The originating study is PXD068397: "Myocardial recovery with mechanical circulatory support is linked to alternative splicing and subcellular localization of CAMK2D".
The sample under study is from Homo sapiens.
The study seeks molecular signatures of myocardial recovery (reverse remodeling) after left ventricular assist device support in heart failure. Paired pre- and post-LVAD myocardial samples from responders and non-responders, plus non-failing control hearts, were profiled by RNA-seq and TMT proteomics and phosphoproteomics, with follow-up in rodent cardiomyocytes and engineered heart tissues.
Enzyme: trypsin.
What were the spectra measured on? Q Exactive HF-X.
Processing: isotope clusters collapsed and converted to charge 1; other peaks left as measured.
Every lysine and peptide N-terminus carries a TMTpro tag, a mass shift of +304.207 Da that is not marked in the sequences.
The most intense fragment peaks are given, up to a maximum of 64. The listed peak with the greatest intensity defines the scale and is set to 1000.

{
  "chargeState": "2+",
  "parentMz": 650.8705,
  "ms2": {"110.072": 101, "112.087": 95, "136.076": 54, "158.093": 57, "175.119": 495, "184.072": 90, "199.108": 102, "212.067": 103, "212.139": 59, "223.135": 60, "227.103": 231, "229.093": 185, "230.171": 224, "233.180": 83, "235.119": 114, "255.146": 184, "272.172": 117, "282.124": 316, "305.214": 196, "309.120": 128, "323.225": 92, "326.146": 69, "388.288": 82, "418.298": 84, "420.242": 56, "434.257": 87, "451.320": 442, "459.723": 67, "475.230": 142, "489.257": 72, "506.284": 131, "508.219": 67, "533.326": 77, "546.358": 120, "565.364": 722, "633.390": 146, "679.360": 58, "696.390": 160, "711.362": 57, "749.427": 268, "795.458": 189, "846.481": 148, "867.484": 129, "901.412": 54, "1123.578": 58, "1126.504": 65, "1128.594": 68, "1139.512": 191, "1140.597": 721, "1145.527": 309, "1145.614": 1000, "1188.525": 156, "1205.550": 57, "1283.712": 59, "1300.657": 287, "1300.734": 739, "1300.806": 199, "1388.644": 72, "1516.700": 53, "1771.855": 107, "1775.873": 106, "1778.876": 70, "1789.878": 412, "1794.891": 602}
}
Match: EVYVPHPR [almost certain]
PTMs: only the fixed ones | Molecular formula: C54[13C]7H94N14[15N]2O15 | Mass error: +0.3 ppm | Explained intensity: 24% | Protein's organism: Homo sapiens | Residues whose order the peaks leave open: P5-H6
Fragment annotation: 175.119: y1, 272.172: y2, 506.284: y4, 867.484: y7, 434.257: b1, 533.326: b2, 696.390: b3, 795.458: b4, 158.093: y1-17, 255.146: y2-17, 489.257: y4-17, 1300.734: precursor, 110.072: imm H, 112.087: imm R-17, 136.076: imm Y, 305.214: cleaved tag